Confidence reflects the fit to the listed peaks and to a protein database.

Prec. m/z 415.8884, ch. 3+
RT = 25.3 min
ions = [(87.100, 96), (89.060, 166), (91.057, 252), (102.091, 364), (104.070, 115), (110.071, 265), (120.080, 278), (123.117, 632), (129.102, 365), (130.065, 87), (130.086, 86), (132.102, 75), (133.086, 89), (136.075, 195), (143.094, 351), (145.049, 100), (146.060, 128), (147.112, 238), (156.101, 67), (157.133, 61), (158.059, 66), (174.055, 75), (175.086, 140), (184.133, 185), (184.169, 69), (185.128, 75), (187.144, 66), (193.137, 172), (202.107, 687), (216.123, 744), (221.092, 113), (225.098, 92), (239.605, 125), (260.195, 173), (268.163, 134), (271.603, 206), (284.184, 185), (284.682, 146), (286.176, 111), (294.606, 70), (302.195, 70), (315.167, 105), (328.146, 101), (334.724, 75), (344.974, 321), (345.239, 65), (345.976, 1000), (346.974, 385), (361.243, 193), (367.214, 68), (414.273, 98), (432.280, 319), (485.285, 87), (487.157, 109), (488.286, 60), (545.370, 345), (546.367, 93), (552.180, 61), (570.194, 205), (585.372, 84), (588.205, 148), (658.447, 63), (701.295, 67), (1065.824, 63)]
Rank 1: HSM(ox)DTLLATLK, firm
Modified residues: oxidation on M3; Theoretical neutral mass: 1244.6435 Da; Mass error: -0.1 ppm; Intensity explained: 27%; Cleavages seen: 8 of 10; Order not fixed by the main ion series: H1-S2, M3-D4
Ion assignments:
- y1, 147.112
- y2, 260.195
- y3, 361.243
- y4, 432.280
- y5, 545.370
- y6, 658.447
- b2, 225.098
- b4, 487.157
- b5, 588.205
- b5 2+, 294.606
- b6, 701.295
- y1-H2O, 129.102
- y1-NH3, 130.086
- y4-H2O, 414.273
- b5-H2O, 570.194
- int LAT-H2O, 268.163
- int LAT, 286.176
- H immonium, 110.071
- y5 isotope, 546.367

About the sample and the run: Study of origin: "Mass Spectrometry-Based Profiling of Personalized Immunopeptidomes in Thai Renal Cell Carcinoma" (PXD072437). Origin (species): Homo sapiens. Sample details: material: kidney tumour tissue; clinical group: renal cell carcinoma; extract: HLA class I immunopeptides (W6/32 immunoprecipitation); fraction: 5. Digestion: none; peptides measured without protease treatment. These spectra were measured on Q Exactive HF.